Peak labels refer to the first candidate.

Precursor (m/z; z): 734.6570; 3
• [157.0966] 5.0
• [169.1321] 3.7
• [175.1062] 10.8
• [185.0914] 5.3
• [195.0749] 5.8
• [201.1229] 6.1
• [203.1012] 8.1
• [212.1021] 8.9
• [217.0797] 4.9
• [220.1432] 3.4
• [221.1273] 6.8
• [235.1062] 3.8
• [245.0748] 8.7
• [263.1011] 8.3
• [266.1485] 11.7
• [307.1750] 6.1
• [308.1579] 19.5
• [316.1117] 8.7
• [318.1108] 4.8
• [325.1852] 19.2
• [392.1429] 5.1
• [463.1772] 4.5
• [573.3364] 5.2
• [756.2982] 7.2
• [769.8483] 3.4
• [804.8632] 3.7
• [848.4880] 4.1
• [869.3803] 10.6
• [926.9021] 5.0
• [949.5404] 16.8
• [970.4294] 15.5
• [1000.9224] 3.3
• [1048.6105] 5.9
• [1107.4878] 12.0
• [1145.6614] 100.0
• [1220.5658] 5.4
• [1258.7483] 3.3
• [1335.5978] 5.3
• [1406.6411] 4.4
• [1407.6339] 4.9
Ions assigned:
970.4294,y8
1107.4878,y9
175.1062,a2
869.3803,y7
316.1117,internal DEA
203.1012,b2
756.2982,y6
1220.5658,y10
185.0914,b2-H2O
1335.5978,y11
392.1429,internal FDE
926.9021,y16++
1407.6339,y12 13C
318.1108,internal MAD
463.1772,internal FDEA
1406.6411,y12
804.8632,y14++
Candidate peptides:
* TTFDEAMADLHTLS[Formyl]EDSYK, uncertain, 45%
* TTFDEAMADLHTLSEDS[Formyl]YK, uncertain, 40%
Species: Homo sapiens

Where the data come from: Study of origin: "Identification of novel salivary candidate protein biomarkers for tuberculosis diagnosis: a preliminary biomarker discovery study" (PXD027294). The sample was taken from Homo sapiens. Recorded for this sample: material: saliva. The proteins were cleaved with trypsin. Acquisition: HCD on Q Exactive.